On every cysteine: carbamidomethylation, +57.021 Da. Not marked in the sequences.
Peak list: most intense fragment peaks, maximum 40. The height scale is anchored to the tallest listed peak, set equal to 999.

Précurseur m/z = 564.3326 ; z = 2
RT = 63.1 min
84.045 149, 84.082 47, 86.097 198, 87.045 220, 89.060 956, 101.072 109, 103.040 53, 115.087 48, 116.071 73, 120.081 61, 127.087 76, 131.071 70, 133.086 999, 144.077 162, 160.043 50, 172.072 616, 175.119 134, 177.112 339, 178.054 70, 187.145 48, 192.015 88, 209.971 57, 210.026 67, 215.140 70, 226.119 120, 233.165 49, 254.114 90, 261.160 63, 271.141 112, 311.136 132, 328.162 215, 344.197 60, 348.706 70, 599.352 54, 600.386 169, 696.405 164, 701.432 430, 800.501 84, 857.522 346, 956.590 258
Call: (carb)-QVGVTGAALLR (0.80)
Precursor neutral mass: 1126.651 Da
Ion assignments:
84.045 149 (immonium Q-NH3), 84.082 47 (?), 86.097 198 (immonium L/I), 87.045 220 (?), 89.060 956 (?), 101.072 109 (immonium Q), 103.040 53 (?), 115.087 48 (?), 116.071 73 (?), 120.081 61 (?), 127.087 76 (?), 131.071 70 (?), 133.086 999 (?), 144.077 162 (a1), 160.043 50 (?), 172.072 616 (b1), 175.119 134 (y1), 177.112 339 (?), 178.054 70 (?), 187.145 48 (?), 192.015 88 (?), 209.971 57 (?), 210.026 67 (?), 215.140 70 (?), 226.119 120 (?), 233.165 49 (?), 254.114 90 (b2-NH3), 261.160 63 (?), 271.141 112 (b2), 311.136 132 (b3-NH3), 328.162 215 (b3), 344.197 60 (?), 348.706 70 (?), 599.352 54 (?), 600.386 169 (y6), 696.405 164 (?), 701.432 430 (y7), 800.501 84 (y8), 857.522 346 (y9), 956.590 258 (y10)

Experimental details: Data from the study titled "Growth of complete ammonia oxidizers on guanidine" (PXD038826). Species sampled: Candidatus Nitrospira inopinata. The protein sample was treated with trypsin for digestion. Spectra were acquired by HCD fragmentation; the instrument was Q Exactive HF.